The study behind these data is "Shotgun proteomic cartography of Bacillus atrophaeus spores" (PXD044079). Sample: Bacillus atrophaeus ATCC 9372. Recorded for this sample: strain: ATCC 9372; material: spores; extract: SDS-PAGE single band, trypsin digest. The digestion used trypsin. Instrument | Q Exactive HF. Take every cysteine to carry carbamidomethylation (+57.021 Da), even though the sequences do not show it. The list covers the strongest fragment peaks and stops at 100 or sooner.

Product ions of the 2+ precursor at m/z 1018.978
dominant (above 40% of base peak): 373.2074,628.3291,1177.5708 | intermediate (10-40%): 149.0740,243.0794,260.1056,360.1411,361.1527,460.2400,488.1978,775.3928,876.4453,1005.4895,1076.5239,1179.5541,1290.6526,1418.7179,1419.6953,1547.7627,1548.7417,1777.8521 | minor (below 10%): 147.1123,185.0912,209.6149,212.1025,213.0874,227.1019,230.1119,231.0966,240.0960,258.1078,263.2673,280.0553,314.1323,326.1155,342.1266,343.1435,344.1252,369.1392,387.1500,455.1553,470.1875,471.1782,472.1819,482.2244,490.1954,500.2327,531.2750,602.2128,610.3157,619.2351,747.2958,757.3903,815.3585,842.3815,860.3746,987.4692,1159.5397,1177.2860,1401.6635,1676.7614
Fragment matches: 147.11 (y1 +K), 373.21 (y3 +PE), 460.24 (y4 +S), 531.28 (y5 +A), 628.33 (y6 +P), 775.39 (y7 +F), 876.45 (y8 +T), 1005.49 (y9 +E), 1076.52 (y10 +A), 1177.57 (y11 +T), 1290.65 (y12 +L), 1418.72 (y13 +Q), 1547.76 (y14 +E), 1777.85 (y16 +TE), 260.11 (b2 +MQ), 361.15 (b3 +T), 490.20 (b4 +E), 619.24 (b5 +E), 747.30 (b6 +Q), 860.37 (b7 +L), 610.32 (y6-H2O), 757.39 (y7-H2O), 987.47 (y9-H2O), 243.08 (b2-NH3), 343.14 (b3-H2O), 344.13 (b3-NH3), 472.18 (b4-H2O), 602.21 (b5-NH3), 185.09 (int. SP), 212.10 (int. QT-H2O), 213.09 (int. TE-H2O), 227.10 (int. PE), 230.11 (int. QT), 231.10 (int. TE), 240.10 (int. EQ-H2O), 258.11 (int. EQ), 314.13 (int. SPE), 342.13 (int. TEE-H2O), 360.14 (int. TEE), 369.14 (int. EEQ-H2O), 387.15 (int. EEQ), 482.22 (int. PASPE), 488.20 (int. QTEE), 500.23 (int. EEQL)
Best candidate: MQTEEQLTAETFPASPEK (confidence 99%)
PTMs: none
Chemical formula: C87H137N21O33S
Source protein: Cytochrome c oxidase, subunit III (BATR1942_05230, A0ABN3Z823)
Protein positions: 1-18
Species: Bacillus atrophaeus